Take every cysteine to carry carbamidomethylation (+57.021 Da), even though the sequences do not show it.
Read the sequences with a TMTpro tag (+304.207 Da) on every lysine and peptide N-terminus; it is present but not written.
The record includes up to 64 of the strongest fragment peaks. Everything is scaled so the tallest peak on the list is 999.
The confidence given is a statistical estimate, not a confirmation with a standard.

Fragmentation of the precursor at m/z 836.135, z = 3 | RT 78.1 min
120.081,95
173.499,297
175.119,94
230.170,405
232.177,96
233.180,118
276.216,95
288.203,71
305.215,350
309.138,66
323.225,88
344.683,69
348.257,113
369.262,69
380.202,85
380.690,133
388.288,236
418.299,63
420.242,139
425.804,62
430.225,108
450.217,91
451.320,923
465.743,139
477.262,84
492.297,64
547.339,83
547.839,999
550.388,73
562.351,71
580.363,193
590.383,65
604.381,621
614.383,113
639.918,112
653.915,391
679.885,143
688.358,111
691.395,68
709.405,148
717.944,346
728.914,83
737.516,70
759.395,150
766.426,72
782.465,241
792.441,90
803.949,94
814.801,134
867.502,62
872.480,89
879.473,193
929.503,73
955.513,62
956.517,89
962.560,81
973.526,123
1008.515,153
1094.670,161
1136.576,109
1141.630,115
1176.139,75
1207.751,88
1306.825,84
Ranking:
* KLEDLVQESM[+15.9949]EEK, 99%
Monoisotopic mass: 2505.3818 Da
Share of listed intensity explained: 55%
Bond coverage: 10 of 12
Protein match: Dystonin (Dst, A0ABK0LDQ5)
Protein positions: 1020-1032
Taxon: Rattus norvegicus
Precursor neutral mass: 2505.383 Da
Order not fixed by the main ion series: E3-D4, S9-M10
Identified fragments:
| m/z | ion |
|---|---|
| 451.320 | y1 |
| 580.363 | y2 |
| 709.405 | y3 |
| 737.516 | b1 |
| 369.262 | b1^2+ |
| 425.804 | b2^2+ |
| 1094.670 | b4 |
| 547.839 | b4^2+ |
| 1207.751 | b5 |
| 604.381 | b5^2+ |
| 1306.825 | b6 |
| 653.915 | b6^2+ |
| 717.944 | b7^2+ |
| 782.465 | b8^2+ |
| 562.351 | y2-H2O |
| 691.395 | y3-H2O |
| 792.441 | y4-CH4SO |
| 879.473 | y5-CH4SO |
| 1008.515 | y6-CH4SO |
| 1136.576 | y7-CH4SO |
| 955.513 | b11-NH3^2+ |
| 814.801 | parent-CH4SO^3+ |
| 305.215 | intact tag |

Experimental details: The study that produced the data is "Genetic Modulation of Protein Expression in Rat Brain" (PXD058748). The biological source of the sample is Rattus norvegicus. Sample details: material: whole brain. The enzyme used for digestion was trypsin. Acquired on Orbitrap Fusion with HCD.